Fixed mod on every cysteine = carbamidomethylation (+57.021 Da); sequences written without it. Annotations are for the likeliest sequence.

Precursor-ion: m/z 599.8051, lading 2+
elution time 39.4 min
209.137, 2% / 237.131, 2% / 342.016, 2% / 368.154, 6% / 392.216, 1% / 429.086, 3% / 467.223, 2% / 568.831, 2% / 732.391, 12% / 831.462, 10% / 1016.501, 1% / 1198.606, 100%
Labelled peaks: 368.154 is b3, 467.223 is b4, 732.391 is y6, 831.462 is y7, 1198.606 is parent
Match: TEHVVSEIER
Match confidence: tentative, 60%

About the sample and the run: The biological material was derived from Cuniculiplasma divulgatum. Experimental condition: strain: S5 (JCM 30642T); material: cells; medium: modified DSMZ medium 88. Protease: trypsin.